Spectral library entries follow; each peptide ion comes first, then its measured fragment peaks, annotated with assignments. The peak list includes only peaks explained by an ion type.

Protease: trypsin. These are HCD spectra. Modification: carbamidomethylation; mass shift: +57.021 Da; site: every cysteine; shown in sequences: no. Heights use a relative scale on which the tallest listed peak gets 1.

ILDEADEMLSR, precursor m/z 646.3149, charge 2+
173.129 : 0.17 = internal-LS-CO
175.120 : 0.10 = y1
183.114 : 0.03 = internal-LS-H2O
199.181 : 0.64 = a2
201.124 : 0.08 = internal-LS
217.082 : 0.04 = internal-DE-CO
227.176 : 0.18 = b2
229.119 : 0.06 = internal-LD
245.076 : 0.10 = internal-DE
245.129 : 0.04 = y2-NH3
262.153 : 0.07 = y2
316.115 : 0.05 = internal-DEA
342.203 : 0.09 = b3
358.161 : 0.05 = internal-LDE
375.238 : 0.03 = y3
506.278 : 0.11 = y4
635.317 : 0.20 = y5
750.349 : 0.18 = y6
821.384 : 0.31 = y7
932.416 : 0.03 = y8-H2O
950.424 : 0.28 = y8
1047.455 : 0.04 = y9-H2O
1048.424 : 0.03 = y9-NH3
1065.452 : 1.00 = y9
1178.539 : 0.26 = y10
Certainty: 99%

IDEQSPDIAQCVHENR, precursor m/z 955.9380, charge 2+
175.119 : 0.06 = y1
198.087 : 0.03 = internal-QS-H2O
201.124 : 0.05 = a2
213.088 : 0.06 = internal-PD
216.098 : 0.05 = internal-QS
229.119 : 0.16 = b2
240.098 : 0.08 = internal-EQ-H2O
245.077 : 0.10 = internal-DE
258.109 : 0.09 = internal-EQ
289.162 : 0.16 = y2
300.120 : 0.04 = internal-SPD
326.171 : 0.05 = internal-PDI
327.131 : 0.06 = internal-EQS-H2O
345.142 : 0.03 = internal-EQS
355.125 : 0.02 = internal-DEQ-H2O
358.162 : 0.13 = b3
373.136 : 0.10 = internal-DEQ
413.204 : 0.02 = internal-SPDI
418.205 : 0.14 = y3
460.168 : 0.07 = internal-DEQS
486.219 : 0.07 = b4
555.261 : 0.34 = y4
563.775 : 0.04 = y9^2+
573.253 : 0.11 = b5
654.336 : 0.09 = y5
661.307 : 0.03 = y11-NH3^2+
669.817 : 0.27 = y11^2+
713.331 : 0.12 = y12^2+
768.851 : 0.06 = y13-NH3^2+
777.364 : 0.02 = y13^2+
785.331 : 0.04 = b7
814.364 : 0.19 = y6
832.879 : 0.04 = y14-H2O^2+
841.879 : 0.05 = y14^2+
898.413 : 0.03 = b8
899.399 : 0.06 = y15^2+
925.398 : 0.04 = y7-NH3
942.423 : 0.24 = y7
946.933 : 0.04 = prec-H2O^2+
947.426 : 0.08 = prec-NH3^2+
969.460 : 0.02 = b9
996.436 : 0.04 = y8-NH3
1013.459 : 0.53 = y8
1126.544 : 0.21 = y9
1241.573 : 0.10 = y10
1321.595 : 0.07 = y11-NH3
1338.624 : 1.00 = y11
1408.624 : 0.03 = y12-NH3
1425.657 : 0.36 = y12
1493.678 : 0.02 = b13
1536.680 : 0.02 = y13-NH3
1553.723 : 0.03 = y13
Certainty: 99%

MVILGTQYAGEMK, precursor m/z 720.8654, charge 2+
171.114 : 0.06 = internal-LG
199.180 : 0.38 = internal-IL-CO
203.122 : 1.00 = a2
227.176 : 0.13 = internal-IL
231.117 : 0.98 = b2
278.152 : 0.11 = y2
326.245 : 0.05 = internal-VIL
344.201 : 0.36 = b3
464.215 : 0.22 = y4
517.239 : 0.05 = y5-H2O
535.256 : 0.21 = y5
698.324 : 0.20 = y6
711.849 : 0.05 = prec-H2O^2+
712.353 : 0.06 = prec-NH3^2+
809.353 : 0.07 = y7-NH3
927.430 : 0.16 = y8
928.433 : 0.16 = y8 isotope
966.430 : 0.06 = y9-H2O
967.433 : 0.08 = y9-NH3
984.449 : 0.69 = y9
1079.523 : 0.08 = y10-H2O
1080.508 : 0.07 = y10-NH3
1097.524 : 0.40 = y10
1192.581 : 0.05 = y11-H2O
1210.606 : 0.14 = y11
Certainty: 99%

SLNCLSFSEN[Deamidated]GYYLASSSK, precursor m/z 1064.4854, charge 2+
173.128 : 0.42 = a2
201.123 : 0.31 = b2
228.135 : 0.10 = internal-LN
234.146 : 0.11 = y2
246.126 : 0.11 = internal-CL-CO
274.122 : 0.12 = internal-CL
275.082 : 0.51 = internal-NC
297.154 : 0.11 = b3-H2O
315.167 : 0.21 = b3
321.176 : 0.25 = y3
343.144 : 0.12 = internal-CLS-H2O
361.154 : 0.09 = internal-CLS
388.166 : 0.33 = internal-LNC
408.209 : 0.59 = y4
457.188 : 0.17 = b4-H2O
458.174 : 0.11 = b4-NH3
475.198 : 0.44 = b4
479.247 : 0.68 = y5
571.252 : 0.08 = b5-NH3
592.334 : 0.41 = y6
658.291 : 0.08 = b6-NH3
755.391 : 0.38 = y7
918.458 : 0.16 = y8
975.483 : 0.64 = y9
1090.510 : 0.68 = y10
1201.538 : 0.15 = y11-H2O
1202.526 : 0.08 = y11-NH3
1219.551 : 0.41 = y11
1288.573 : 0.10 = y12-H2O
1306.586 : 0.85 = y12
1453.648 : 0.59 = y13
1522.695 : 0.14 = y14-H2O
1540.685 : 1.00 = y14
1653.755 : 0.21 = y15
Certainty: 99%